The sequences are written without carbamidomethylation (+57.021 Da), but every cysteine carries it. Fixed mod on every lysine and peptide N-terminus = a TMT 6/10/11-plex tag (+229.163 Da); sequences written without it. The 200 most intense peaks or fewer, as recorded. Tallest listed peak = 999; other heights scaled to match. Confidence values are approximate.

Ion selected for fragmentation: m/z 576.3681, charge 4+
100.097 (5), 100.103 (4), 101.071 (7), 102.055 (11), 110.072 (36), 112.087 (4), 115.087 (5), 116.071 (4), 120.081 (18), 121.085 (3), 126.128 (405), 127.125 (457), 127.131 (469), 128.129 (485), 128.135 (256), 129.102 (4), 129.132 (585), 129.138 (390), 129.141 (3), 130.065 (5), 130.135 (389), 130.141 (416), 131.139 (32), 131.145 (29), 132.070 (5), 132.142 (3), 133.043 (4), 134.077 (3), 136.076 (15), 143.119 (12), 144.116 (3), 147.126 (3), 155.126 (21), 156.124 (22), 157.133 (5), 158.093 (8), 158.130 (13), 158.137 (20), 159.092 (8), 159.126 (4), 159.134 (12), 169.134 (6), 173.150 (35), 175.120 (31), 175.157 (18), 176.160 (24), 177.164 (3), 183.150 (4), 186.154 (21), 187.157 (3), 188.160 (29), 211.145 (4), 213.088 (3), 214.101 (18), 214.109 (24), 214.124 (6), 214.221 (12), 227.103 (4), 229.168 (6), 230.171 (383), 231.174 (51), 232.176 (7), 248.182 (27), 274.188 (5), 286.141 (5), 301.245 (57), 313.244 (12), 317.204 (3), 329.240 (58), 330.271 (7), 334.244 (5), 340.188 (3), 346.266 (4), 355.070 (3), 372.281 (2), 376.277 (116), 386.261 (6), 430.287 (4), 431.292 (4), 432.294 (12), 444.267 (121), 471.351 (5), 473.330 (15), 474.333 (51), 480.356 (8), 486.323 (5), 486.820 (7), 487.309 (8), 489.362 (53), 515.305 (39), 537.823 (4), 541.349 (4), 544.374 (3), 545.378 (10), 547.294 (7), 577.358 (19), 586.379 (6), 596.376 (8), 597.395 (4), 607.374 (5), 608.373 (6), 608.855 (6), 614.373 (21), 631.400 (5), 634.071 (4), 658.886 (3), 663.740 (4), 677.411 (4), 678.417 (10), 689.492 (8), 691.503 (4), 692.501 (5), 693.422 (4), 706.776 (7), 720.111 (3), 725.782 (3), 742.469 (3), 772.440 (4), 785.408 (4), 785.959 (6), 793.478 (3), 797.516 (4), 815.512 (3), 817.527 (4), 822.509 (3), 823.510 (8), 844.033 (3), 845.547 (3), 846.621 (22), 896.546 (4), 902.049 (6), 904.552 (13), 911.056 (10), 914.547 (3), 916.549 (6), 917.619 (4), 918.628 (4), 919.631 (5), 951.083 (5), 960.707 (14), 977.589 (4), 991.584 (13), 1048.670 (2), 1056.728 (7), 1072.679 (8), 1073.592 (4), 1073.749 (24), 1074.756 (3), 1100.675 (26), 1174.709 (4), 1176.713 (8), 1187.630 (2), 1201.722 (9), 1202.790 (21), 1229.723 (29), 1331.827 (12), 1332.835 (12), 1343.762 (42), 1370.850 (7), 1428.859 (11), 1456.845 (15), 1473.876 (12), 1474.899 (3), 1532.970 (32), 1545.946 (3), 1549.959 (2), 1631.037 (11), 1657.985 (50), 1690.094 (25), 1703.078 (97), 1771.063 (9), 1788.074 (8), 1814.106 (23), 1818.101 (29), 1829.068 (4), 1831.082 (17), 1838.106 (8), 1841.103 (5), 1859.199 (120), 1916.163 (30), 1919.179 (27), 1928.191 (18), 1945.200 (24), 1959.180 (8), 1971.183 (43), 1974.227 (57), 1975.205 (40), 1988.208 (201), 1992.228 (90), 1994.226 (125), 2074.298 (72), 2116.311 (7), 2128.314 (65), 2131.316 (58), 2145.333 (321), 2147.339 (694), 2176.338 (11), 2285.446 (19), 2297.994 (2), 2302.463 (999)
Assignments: y1 376.28; y2 489.36; y3 846.62; y4(2+) 480.36; y5 1073.75; y6 1202.79; y7 1331.83; y10 1859.20; y11 1974.23; b1 329.24; b2 444.27; b3 515.31; b4 614.37; b5(2+) 486.32; b6 1100.68; b7 1229.72; b8 1343.76; b9 1456.85; b10 1814.11; y2-H2O 471.35; y5-NH3 1056.73; a1 301.25; a3 487.31; a4 586.38; a6 1072.68; a7 1201.72; a9 1428.86; precursor 2302.46; immonium E 102.06; cleaved tag 230.17; reporter ion 126.13; reporter ion 127.13; reporter ion 127.13; reporter ion 128.13; reporter ion 128.14; reporter ion 129.13; reporter ion 129.14; reporter ion 129.14; reporter ion 130.14; reporter ion 130.14; reporter ion 131.14; reporter ion 131.15; reporter ion M+1 132.14; cleaved tag M+1 231.17; cleaved tag M+2 232.18; y5 M+1 1074.76; y7 M+1 1332.84
Plausible peptides:
1. VDAVKEENLKLK [99%]
PTMs: only the fixed ones | Calculated mass: 2301.4443 Da | Precursor mass error: -0.4 ppm | Bond coverage: 11 of 11 | Protein: Short coiled-coil protein (SCOC, Q9UIL1) | Protein positions: 118-129 | Order taken from the database: none

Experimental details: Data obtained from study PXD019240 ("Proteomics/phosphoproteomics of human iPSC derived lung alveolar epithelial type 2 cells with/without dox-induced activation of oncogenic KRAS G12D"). The sample analysed here came from Homo sapiens. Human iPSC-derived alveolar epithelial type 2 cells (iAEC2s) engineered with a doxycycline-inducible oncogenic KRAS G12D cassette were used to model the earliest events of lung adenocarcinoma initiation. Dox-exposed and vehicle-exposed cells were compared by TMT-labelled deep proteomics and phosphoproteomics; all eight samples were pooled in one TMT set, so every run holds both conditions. Conditions of this sample: strain: iPSC line with NKX2-1 GFP and SFTPC tdTomato reporters; material: iPSC-derived alveolar epithelial type 2 cells; genotype: doxycycline-inducible KRAS G12D in AAVS1; extract: whole proteome; tmt mix: doxycycline vs vehicle. Protease used: trypsin. The instrument was Q Exactive HF-X. Multiply charged fragments may be listed at their singly charged m/z, since the data were charge-deconvoluted.